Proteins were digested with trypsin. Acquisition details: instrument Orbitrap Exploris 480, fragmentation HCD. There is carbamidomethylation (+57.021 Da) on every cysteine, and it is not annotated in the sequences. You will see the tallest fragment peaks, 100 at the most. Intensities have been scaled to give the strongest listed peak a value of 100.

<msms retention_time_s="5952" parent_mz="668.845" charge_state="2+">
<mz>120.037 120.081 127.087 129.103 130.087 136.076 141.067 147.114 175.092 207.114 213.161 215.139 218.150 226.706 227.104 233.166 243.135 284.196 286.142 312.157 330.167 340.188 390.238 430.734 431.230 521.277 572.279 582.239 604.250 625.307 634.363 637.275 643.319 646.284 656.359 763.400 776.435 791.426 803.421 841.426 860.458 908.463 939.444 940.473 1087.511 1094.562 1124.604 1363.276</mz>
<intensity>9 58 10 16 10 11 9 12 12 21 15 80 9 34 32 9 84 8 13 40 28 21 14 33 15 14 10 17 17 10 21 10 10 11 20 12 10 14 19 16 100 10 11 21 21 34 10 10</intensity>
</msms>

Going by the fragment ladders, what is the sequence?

A precursor at m/z 668.845 with charge 2+ means a neutral mass of 1335.675 Da.

y ions: C-terminus first, starting mass water plus a proton (19.018):
y1 147.114: +128.096 = K
y2 218.150: +71.036 = A
y4 390.238: +172.088 = a gap (could be A + T, in either order)
y5 521.277: +131.039 = M
y6 634.363: +113.086 = L/I
y7 763.400: +129.037 = E
y8 860.458: +97.058 = P
y10 1094.562: +234.104 = a gap (could be A + Y, or F + S, or H + P, in either order)
From the last y ion up to MH+: 242.12 = a gap (could be E + L/I, or K + N, or N + Q, in either order)

Reading the b ions from the N-terminus, with a proton (1.007) as the start:
b2 243.135: +242.128 = a gap (could be E + L/I, or K + N, in either order)
b3 330.167: +87.032 = S

b 330.167 plus y 860.458 differs from the neutral mass plus two protons by 147.07 = F

Partial sequence: {242.128}SFPELM{172.088}AK. I and L are not distinguished.

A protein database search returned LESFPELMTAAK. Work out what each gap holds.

LE weighs 242.127, for the gap of 242.128.
TA weighs 172.085, for the gap of 172.088.
Whole peptide: calculated 1335.674 Da, measured 1335.675.

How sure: confident, 99%
Explained peaks: 120.081: Imm-F, 129.103: y(1)-H2O, 130.087: y(1)-NH3, 147.114: y(1), 215.139: a(2), 218.150: y(2), 227.104: internal PE, 243.135: b(2), 312.157: b(3)-H2O, 330.167: b(3), 340.188: internal PEL, 390.238: y(4), 430.734: y(8)^2, 521.277: y(5), 572.279: internal PELMT, 634.363: y(6), 763.400: y(7), 860.458: y(8), 1094.562: y(10)